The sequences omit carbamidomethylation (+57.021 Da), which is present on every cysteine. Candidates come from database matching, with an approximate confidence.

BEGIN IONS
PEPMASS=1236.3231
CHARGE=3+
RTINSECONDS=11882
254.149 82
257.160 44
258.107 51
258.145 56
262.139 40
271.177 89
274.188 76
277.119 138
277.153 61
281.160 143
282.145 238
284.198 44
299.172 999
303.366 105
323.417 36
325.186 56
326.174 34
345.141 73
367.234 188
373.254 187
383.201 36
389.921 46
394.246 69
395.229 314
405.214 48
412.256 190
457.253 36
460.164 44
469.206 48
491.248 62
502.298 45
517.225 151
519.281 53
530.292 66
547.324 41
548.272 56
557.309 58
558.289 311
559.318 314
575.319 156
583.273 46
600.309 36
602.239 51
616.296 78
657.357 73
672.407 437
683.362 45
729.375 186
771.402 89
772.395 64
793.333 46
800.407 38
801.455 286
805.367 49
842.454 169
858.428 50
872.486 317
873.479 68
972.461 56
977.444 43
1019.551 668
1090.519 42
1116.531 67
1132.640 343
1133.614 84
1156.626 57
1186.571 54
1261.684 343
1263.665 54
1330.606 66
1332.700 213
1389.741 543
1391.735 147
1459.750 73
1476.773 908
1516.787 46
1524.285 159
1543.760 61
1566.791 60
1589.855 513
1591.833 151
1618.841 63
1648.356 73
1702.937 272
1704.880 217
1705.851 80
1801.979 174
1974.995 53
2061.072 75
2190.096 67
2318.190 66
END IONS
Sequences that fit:
* QAVLYVDSQEAALKESGDVLLSGAEIFAELGEVVR as its M+1 isotope [50%]
* QAVLYVDSQ[Deamidated]EAALKESGDVLLSGAEIFAELGEVVR [25%]
Either deamidation, or the instrument picked a heavier isotope.
Observed mass: 3705.947 Da (M+1 peak)
Annotated peaks, assuming the first:
274.188 y2
373.254 y3
502.298 y4
559.318 y5
672.407 y6
801.455 y7
872.486 y8
1019.551 y9
1132.640 y10
1261.684 y11
1332.700 y12
1389.741 y13
1476.773 y14
1589.855 y15
1702.937 y16
1801.979 y17
2061.072 y20
2190.096 y21
2318.190 y22
299.172 b3
412.256 b4
575.319 b5
1516.787 b14
257.160 y2-NH3
1459.750 y14-NH3
281.160 b3-H2O
282.145 b3-NH3
394.246 b4-H2O
395.229 b4-NH3
557.309 b5-H2O
558.289 b5-NH3
657.357 b6-NH3
771.402 b7-H2O
772.395 b7-NH3
858.428 b8-H2O
1116.531 b10-NH3
1186.571 b11-H2O
271.177 a3
547.324 a5
258.107 internal QE
258.145 internal KE
277.153 internal LY
284.198 internal AVL
345.141 internal SQE
491.248 internal LYVD

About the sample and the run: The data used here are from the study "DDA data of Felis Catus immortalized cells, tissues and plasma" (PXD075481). The sample material stems from Felis catus. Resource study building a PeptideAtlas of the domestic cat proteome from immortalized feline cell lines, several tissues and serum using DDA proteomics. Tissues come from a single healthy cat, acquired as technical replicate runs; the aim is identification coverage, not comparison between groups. Conditions of this sample: material: brain tissue; health: healthy. Digestion of the proteins employed trypsin. Instrument = Q Exactive HF; fragmentation = HCD.